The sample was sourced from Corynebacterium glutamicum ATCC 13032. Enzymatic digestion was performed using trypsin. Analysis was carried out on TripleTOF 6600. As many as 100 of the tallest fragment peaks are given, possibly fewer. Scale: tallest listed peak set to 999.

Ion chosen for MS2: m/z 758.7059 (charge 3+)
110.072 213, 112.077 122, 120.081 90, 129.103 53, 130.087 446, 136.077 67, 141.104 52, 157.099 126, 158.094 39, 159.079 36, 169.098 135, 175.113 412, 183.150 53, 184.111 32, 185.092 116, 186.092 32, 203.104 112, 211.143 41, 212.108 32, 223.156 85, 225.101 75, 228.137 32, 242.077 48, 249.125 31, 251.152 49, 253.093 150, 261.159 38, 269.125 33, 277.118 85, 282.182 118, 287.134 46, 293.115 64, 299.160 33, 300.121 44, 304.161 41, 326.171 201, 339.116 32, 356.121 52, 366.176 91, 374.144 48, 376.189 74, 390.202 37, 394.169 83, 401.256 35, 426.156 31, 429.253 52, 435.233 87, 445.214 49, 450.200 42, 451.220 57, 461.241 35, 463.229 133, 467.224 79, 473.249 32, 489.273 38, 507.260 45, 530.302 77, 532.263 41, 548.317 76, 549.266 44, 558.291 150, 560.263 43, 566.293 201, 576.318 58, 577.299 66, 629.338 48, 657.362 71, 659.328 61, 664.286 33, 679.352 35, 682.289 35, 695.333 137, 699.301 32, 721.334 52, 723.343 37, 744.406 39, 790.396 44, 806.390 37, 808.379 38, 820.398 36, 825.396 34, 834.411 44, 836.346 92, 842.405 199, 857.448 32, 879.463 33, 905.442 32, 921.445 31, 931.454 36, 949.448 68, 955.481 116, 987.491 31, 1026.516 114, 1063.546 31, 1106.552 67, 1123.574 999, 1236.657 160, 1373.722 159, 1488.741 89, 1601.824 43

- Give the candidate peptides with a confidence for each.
  TTDGSNPLDHLPALFEVYER (prob. 99%)

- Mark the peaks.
  * 110.072 = imm. H
* 120.081 = imm. F
* 136.077 = imm. Y
* 158.094 = y1-17
* 185.092 = b2-18
* 203.104 = b2
* 282.182 = int. LPA
* 287.134 = y2-17
* 300.121 = b3-18
* 304.161 = y2
* 326.171 = int. PLD
* 366.176 = int. LDH
* 390.202 = int. LFE
* 450.200 = y3-17
* 461.241 = int. ALFE
* 463.229 = int. PLDH
* 467.224 = y3
* 489.273 = int. LFEV
* 549.266 = y4-17
* 558.291 = int. PALFE
* 566.293 = y4
* 657.362 = int. PALFEV
* 695.333 = y5
* 790.396 = b15^2
* 842.405 = y6
* 955.481 = y7
* 1026.516 = y8
* 1106.552 = y9-17
* 1123.574 = y9
* 1236.657 = y10
* 1373.722 = y11
* 1488.741 = y12
* 1601.824 = y13